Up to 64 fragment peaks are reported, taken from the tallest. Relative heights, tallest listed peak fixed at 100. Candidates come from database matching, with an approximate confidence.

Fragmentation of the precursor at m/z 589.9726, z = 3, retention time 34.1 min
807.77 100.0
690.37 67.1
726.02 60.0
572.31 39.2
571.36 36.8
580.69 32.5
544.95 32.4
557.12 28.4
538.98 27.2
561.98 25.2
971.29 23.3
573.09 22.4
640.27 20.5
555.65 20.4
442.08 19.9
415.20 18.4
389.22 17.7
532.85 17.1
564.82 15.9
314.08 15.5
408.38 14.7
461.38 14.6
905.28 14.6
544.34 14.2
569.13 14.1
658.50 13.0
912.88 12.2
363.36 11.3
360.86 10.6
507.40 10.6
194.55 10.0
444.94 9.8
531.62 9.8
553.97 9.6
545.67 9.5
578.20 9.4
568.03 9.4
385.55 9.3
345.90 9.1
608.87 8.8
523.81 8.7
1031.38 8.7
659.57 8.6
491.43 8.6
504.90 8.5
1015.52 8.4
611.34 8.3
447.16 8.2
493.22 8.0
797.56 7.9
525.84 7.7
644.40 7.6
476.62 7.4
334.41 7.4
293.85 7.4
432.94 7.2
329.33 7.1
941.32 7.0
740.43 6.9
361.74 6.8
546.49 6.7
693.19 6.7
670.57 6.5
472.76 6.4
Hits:
1. GPYATMYVARPWTVR [0.99]
Formula: C82H122N22O20S | Monoisotopic mass: 1766.8926 Da | Intensity explained: 35% | Backbone bonds with an ion: 6 of 14 | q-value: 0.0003 | Protein match: methylmalonyl-CoA mutase (Amuc_1983, B2UNS8) | Protein positions: 64-78 | Residues whose order the peaks leave open: T5-V8, A9-R10, P11-R15
Fragment matches:
658.50	y(5)
690.37	y(11)(2+)
726.02	y(12)(2+)
807.77	y(13)(2+)
571.36	y(14)(3+)
389.22	b(4)
442.08	b(8)(2+)
555.65	b(10)(2+)
544.34	y(4)-NH3
640.27	y(5)-H2O or y(10)(2+)

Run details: The sample comes from Akkermansia muciniphila ATCC BAA-835. Sample details: strain: Muc T (ATCC BAA-835); material: cells; genotype: wild type; medium: basal medium with 0.5% purified mucin; time: 15 h. The protease used was trypsin. Tandem mass spectra were obtained on LTQ Orbitrap by means of CID fragmentation. Expect fragment mass errors of up to 0.5 m/z.